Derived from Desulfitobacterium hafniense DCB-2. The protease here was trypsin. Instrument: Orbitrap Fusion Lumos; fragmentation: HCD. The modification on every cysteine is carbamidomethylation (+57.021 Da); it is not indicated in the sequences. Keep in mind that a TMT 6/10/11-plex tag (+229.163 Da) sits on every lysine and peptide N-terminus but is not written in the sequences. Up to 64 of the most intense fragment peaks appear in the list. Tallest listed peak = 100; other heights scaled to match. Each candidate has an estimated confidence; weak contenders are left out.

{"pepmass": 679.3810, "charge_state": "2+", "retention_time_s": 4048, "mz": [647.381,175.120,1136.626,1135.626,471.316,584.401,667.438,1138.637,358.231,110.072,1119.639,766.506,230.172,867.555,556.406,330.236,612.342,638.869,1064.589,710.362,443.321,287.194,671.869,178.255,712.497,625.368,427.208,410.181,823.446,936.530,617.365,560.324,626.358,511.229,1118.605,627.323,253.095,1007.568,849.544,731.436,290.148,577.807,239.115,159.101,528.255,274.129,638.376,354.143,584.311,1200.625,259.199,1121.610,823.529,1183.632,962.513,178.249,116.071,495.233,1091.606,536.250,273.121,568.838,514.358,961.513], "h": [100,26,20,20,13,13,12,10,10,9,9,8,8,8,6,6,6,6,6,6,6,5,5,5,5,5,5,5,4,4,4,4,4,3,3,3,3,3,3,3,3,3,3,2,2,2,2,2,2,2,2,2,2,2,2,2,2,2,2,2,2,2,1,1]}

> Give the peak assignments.
- y1 +R, 175.120
- y2 +D, 290.148
- y3 +H, 427.208
- y4 +T, 528.255
- y5 +V, 627.323
- b1 +G, 287.194
- b2 +A, 358.231
- b3 +L, 471.316
- b4 +L, 584.401
- b5 +M(ox), 731.436
- b9, 1183.632
- y2-NH3, 273.121
- y3-NH3, 410.181
- y4-NH3, 511.229
- y6-CH4SO, 710.362
- y7-CH4SO, 823.446
- y8-CH4SO, 936.530
- y9-CH4SO, 1007.568
- b5-CH4SO, 667.438
- b6-CH4SO, 766.506
- b7-CH4SO, 867.555
- b9-CH4SO, 1119.639
- a1, 259.199
- a2, 330.236
- a3, 443.321
- a4, 556.406
- precursor-CH4SO(2+), 647.381
- int. THD, 354.143
- H immonium, 110.072
- tag ion, 230.172

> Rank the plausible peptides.
GALLM(ox)VTHDR
Match confidence: 99%

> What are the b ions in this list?
b1, b2, b3, b4, b5 and b9.

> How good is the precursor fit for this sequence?
Compared with the calculated m/z (679.3766), the error amounts to +6.5 ppm.

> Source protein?
ABC transporter related (Dhaf_3220, B8G1I7), residues 206 to 215.

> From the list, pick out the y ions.
y1, y2, y3, y4 and y5.